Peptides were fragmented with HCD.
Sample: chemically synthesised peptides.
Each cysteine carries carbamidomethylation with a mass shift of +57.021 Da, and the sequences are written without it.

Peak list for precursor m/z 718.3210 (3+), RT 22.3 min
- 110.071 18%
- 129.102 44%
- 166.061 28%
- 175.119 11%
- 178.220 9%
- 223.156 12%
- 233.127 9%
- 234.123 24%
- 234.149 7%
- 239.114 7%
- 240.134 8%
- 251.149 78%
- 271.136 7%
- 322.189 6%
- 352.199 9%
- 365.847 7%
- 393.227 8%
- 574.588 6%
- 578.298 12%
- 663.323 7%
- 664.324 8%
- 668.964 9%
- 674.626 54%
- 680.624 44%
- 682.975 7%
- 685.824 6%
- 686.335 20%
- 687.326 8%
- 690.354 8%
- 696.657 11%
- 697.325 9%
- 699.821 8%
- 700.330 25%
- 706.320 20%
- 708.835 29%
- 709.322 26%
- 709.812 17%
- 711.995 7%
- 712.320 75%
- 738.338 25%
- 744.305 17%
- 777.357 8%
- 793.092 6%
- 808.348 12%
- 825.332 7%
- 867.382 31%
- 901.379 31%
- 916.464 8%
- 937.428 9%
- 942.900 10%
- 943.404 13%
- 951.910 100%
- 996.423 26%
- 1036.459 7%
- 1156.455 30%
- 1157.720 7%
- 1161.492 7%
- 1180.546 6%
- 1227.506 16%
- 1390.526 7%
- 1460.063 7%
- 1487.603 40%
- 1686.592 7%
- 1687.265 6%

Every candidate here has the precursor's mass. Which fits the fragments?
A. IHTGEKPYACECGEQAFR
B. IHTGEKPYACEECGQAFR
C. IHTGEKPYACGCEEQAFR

Candidate B, IHTGEKPYACEECGQAFR. The matched b and y ions number 15 for A, 17 for B and 14 for C.

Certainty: 99%
Matched peaks: 951.91 is y16 2+ | 251.15 is b2 | 712.32 is p-H2O 3+ | 680.62 is y17 3+ | 1487.60 is y12 | 901.38 is y15 2+ | 867.38 is y7 | 1156.46 is y9 | 996.42 is y8 | 738.34 is y6 | 110.07 is immonium H | 744.31 is y12 2+ | 1227.51 is y10 | 943.40 is y16-NH3 2+ | 223.16 is a2 | 578.30 is y5 | 808.35 is y13 2+ | 175.12 is y1 | 942.90 is y16-H2O 2+ | 352.20 is b3 | 393.23 is y3 | 239.11 is int. HT | 1390.53 is y11 | 322.19 is y2